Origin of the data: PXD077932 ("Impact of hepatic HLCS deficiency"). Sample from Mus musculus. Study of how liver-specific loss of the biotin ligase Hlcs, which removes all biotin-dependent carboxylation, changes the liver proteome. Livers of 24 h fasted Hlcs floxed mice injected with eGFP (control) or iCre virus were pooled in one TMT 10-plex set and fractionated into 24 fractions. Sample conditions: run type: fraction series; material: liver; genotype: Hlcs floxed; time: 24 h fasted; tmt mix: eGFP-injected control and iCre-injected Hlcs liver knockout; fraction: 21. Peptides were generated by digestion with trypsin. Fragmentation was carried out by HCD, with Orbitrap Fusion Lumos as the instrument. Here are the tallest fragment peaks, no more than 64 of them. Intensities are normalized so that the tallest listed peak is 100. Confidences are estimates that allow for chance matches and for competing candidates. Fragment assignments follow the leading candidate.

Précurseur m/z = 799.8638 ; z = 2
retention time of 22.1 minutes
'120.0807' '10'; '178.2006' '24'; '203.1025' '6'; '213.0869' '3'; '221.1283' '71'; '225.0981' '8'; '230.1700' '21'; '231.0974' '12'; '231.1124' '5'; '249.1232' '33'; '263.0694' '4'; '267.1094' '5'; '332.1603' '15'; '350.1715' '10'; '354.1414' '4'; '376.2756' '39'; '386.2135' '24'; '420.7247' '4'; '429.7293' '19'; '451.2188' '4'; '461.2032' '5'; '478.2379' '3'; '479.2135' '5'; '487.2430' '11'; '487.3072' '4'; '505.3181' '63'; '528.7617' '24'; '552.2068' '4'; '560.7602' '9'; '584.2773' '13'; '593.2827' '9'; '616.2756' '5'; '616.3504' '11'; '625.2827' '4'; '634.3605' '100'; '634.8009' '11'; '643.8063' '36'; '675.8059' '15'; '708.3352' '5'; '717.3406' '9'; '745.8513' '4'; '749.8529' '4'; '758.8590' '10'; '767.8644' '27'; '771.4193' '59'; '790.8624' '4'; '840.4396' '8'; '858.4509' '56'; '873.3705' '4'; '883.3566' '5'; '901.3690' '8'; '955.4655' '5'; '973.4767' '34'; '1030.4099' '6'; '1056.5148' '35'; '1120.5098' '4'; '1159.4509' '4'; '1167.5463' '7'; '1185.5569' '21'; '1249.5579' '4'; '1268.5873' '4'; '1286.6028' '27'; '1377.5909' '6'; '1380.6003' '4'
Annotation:
m/z 120.0807: Imm-F
m/z 203.1025: internal-TE-CO
m/z 213.0869: internal-TE-H2O
m/z 221.1283: a2
m/z 225.0981: internal-SH
m/z 230.1700: intact tag
m/z 231.0974: internal-TE
m/z 231.1124: b2-H2O
m/z 249.1232: b2
m/z 263.0694: internal-M(ox)D
m/z 267.1094: internal-HE
m/z 332.1603: b3-H2O
m/z 350.1715: b3
m/z 354.1414: internal-SHE
m/z 376.2756: y1
m/z 420.7247: y5-H2O²⁺
m/z 429.7293: y5²⁺
m/z 451.2188: a4
m/z 461.2032: b4-H2O
m/z 478.2379: y6-H2O²⁺
m/z 479.2135: b4
m/z 487.2430: y6²⁺
m/z 487.3072: y2-H2O
m/z 505.3181: y2
m/z 528.7617: y7-CH4SO²⁺
m/z 560.7602: y7²⁺
m/z 593.2827: y8-CH4SO²⁺
m/z 616.2756: y8-H2O²⁺
m/z 616.3504: y3-H2O
m/z 625.2827: y8²⁺
m/z 634.3605: y3
m/z 643.8063: y9-CH4SO²⁺
m/z 675.8059: y9²⁺
m/z 767.8644: parent-CH4SO²⁺
m/z 771.4193: y4
m/z 790.8624: parent-H2O²⁺
m/z 840.4396: y5-H2O
m/z 858.4509: y5
m/z 901.3690: b8-CH4SO
m/z 955.4655: y6-H2O
m/z 973.4767: y6
m/z 1030.4099: b9-CH4SO
m/z 1056.5148: y7-CH4SO
m/z 1120.5098: y7
m/z 1159.4509: b10-CH4SO
m/z 1185.5569: y8-CH4SO
m/z 1249.5579: y8
m/z 1286.6028: y9-CH4SO
Sequence: TFTEM(ox)DSHEEK(tmt), probability 99%
Mods: oxidation on M5 and a TMT 6/10/11-plex tag on K11
Monoisotopic mass: 1597.7133 Da
Error: -0.2 ppm
Explained intensity: 86%
From protein: Coatomer subunit delta (Arcn1, Q5XJY5)
Taxon: Mus musculus